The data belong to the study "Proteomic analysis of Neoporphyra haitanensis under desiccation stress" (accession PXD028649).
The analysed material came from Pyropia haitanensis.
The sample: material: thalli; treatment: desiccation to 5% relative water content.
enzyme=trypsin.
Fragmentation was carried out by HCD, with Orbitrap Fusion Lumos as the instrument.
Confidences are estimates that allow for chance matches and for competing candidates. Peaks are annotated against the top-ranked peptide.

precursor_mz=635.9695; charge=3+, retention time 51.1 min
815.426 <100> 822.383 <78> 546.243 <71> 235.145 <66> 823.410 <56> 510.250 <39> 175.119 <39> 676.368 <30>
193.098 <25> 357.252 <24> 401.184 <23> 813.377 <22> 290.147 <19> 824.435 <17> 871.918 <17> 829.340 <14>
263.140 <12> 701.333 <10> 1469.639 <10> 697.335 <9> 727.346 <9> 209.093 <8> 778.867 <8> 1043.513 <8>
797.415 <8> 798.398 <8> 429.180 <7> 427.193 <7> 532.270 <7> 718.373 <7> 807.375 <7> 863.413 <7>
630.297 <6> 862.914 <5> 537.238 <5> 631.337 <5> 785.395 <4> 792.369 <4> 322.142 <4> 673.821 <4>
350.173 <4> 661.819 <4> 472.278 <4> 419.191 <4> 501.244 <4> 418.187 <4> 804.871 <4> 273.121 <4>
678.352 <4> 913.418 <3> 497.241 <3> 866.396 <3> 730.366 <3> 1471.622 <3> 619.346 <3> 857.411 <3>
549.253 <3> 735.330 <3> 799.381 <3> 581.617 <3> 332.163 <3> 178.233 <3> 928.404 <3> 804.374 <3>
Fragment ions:
y1 +R: 175.119
y2 +D: 290.147
y3 +E: 419.191
y4 +L: 532.270
y5 +V: 631.337
y6 +S: 718.373
y7 +P: 815.426
y12++: 661.819
y13++ +A: 697.335
y14++ +Y: 778.867
y15++ +S: 822.383
y16++ +V: 871.918
y16+++: 581.617
b2 +YV: 263.140
b3 +S: 350.173
y2-NH3: 273.121
y3-H2O: 401.184
y7-H2O: 797.415
y7-NH3: 798.398
y15-H2O++: 813.377
y16-H2O++: 862.914
y16-NH3++: 863.413
b3-H2O: 332.163
a2: 235.145
precursor-NH3+++: 630.297
internal SYA: 322.142
ID: YVSYALLAGDPSVLEDR with a calcium ion in place of two protons (+37.947 Da); the site is not settled (confidence 90%)
Neutral mass: 1904.887 Da